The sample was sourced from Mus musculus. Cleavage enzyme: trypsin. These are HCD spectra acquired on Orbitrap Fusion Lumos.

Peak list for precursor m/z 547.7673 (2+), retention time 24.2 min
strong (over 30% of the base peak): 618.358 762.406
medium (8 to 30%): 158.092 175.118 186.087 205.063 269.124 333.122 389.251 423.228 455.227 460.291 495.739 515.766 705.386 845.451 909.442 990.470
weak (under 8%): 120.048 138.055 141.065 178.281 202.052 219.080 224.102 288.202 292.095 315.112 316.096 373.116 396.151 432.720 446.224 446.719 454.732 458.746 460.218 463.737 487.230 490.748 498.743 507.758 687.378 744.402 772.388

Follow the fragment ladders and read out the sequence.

The precursor at m/z 547.7673, charge 2+, has a neutral mass of 1093.520 Da.

Series: y; read from: C-terminus; start: water plus a proton (19.018):
y1 175.118: +156.100 = R
y2 288.202: +113.084 = L/I
y3 389.251: +101.049 = T
y4 460.291: +71.040 = A
y6 618.358: +158.067 = a gap, perhaps A + S, or G + T
y7 705.386: +87.028 = S
y8 762.406: +57.020 = G
y9 909.442: +147.036 = M(+15.99)
Last y -> MH+ (whole peptide): 185.09 = a gap, perhaps A + N, or G + Q

b series, N-terminal end first, starting from the mass of a proton (1.007):
b2 186.087: +185.080 = a gap, perhaps A + N, or G + Q
b3 333.122: +147.035 = M(+15.99)

Sequence with mass gaps: (185.080 Da)M[Oxidation]GS(158.067 Da)ATLR. I and L are not distinguished.

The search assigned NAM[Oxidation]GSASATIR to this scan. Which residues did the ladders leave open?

185.080 Da is NA, whose residues add up to 185.080.
158.067 Da is AS, whose residues add up to 158.069.
Its calculated mass is 1093.519 Da, and the precursor gives 1093.520.

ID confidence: very high, 99%
Fragment matches:
  762.406 y8
  618.358 y6
  158.092 a2
  705.386 y7
  909.442 y9
  845.451 y9-CH4SO
  186.087 b2
  515.766 p-CH4SO^2
  333.122 b3
  460.291 y4
  423.228 y9-CH4SO^2
  455.227 y9^2
  175.118 y1
  269.124 b3-CH4SO
  205.063 M[Oxidation]G internal
  389.251 y3
  744.402 y8-H2O
  458.746 y10-CH4SO^2
  316.096 b3-NH3
  490.748 y10^2
  315.112 b3-H2O
  446.224 y9-H2O^2
  288.202 y2
  446.719 y9-NH3^2
  373.116 b4-NH3
  219.080 AM[Oxidation] internal
  292.095 M[Oxidation]GS internal
  687.378 y7-H2O